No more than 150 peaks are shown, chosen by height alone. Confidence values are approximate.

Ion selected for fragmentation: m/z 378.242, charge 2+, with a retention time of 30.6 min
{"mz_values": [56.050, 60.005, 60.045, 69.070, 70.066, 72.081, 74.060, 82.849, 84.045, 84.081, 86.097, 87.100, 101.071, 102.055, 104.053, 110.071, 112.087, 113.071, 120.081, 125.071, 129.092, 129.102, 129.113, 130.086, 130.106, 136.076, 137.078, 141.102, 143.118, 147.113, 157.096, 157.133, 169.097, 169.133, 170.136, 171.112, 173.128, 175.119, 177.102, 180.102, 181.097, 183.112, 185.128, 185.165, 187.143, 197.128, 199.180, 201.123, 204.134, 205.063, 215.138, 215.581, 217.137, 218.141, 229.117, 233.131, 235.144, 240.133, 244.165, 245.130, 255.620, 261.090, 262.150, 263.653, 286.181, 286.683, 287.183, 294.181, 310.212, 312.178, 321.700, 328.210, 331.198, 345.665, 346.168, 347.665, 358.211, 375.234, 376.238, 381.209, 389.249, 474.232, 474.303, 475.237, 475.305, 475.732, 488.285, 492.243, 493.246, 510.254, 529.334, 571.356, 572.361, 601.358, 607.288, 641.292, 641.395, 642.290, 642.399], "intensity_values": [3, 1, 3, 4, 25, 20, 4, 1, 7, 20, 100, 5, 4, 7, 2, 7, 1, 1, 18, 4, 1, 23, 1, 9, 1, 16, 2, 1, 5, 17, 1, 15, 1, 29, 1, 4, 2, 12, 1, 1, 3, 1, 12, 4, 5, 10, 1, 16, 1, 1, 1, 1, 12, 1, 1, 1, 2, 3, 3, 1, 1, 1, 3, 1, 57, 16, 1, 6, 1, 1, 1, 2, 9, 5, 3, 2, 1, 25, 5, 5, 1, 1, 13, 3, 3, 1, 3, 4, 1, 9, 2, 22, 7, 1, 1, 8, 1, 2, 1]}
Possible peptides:
* IAPVLSR: 99%
Modifications: none | Elemental formula: C34H62N10O9 | Monoisotopic mass: 754.4701 Da | Matched intensity: 60% | Bond coverage: 6 of 6 | Order not shown by the fragments: none
Fragment assignments:
60.045: S immonium
70.066: P immonium
72.081: V immonium
86.097: L/I immonium
87.100: L/I immonium iso1
112.087: R-NH3 immonium
129.113: R immonium
141.102: internal-AP-CO
157.133: a2
169.097: internal-AP
169.133: internal-PV-CO
170.136: internal-PV-CO iso1
173.128: internal-LS-CO
175.119: y1
183.112: internal-LS-H2O
185.128: b2
197.128: internal-PV
201.123: internal-LS
262.150: y2
286.181: y5(2+)
286.683: y5(2+) iso1
287.183: y5(2+) iso2
310.212: internal-PVL
321.700: y6(2+)
358.211: y3-NH3
375.234: y3
376.238: y3 iso1
474.303: y4
475.305: y4 iso1
571.356: y5
572.361: y5 iso1

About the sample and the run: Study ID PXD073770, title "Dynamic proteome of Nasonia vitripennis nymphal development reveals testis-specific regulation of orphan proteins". Material from Nasonia vitripennis was analysed. The digest was prepared with trypsin. Spectrometer: Q Exactive HF.